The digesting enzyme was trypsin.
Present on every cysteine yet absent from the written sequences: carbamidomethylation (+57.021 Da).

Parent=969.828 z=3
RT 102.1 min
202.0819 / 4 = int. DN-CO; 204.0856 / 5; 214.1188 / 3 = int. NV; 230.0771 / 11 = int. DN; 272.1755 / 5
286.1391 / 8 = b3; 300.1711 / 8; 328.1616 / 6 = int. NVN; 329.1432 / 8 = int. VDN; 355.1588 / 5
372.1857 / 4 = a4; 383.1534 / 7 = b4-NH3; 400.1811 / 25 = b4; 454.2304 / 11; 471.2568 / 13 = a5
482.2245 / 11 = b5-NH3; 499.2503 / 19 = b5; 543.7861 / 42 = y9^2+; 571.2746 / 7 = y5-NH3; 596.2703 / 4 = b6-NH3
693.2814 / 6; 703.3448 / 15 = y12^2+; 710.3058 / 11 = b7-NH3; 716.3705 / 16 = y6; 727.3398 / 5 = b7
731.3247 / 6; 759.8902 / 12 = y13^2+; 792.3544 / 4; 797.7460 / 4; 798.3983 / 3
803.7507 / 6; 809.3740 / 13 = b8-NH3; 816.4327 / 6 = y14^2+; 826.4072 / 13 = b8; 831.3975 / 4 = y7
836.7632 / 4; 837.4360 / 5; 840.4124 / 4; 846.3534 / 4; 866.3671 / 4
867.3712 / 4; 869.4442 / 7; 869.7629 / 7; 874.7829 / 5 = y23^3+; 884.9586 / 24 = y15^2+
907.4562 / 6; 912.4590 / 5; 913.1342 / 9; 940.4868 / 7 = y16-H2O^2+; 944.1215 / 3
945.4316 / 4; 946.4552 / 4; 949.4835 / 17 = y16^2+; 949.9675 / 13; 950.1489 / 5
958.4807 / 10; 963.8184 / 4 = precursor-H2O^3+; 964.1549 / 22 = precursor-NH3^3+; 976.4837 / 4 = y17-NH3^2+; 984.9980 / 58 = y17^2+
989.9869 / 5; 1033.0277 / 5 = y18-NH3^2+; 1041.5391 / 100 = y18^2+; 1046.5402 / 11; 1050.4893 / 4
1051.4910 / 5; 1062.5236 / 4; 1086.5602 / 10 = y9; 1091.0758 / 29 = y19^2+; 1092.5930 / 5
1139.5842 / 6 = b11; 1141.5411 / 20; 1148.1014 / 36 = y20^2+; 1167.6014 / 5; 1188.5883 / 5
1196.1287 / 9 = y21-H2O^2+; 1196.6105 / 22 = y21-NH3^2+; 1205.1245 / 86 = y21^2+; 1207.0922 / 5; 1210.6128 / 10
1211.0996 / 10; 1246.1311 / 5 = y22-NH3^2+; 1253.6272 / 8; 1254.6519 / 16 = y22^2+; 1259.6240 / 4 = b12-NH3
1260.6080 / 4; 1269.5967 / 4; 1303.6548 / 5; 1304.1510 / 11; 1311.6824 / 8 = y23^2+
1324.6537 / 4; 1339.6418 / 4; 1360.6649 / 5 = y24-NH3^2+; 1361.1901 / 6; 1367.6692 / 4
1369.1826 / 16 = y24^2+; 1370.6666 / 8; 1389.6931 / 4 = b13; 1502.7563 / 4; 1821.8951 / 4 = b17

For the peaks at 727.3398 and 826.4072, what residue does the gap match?
A gap of 99.0674 fits valine (V), residue mass 99.0684.

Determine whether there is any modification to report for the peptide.
Modifications to report: none.

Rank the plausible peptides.
AVDNVNNVIAEHIIGFDVRDQQGIDR (confidence 99%)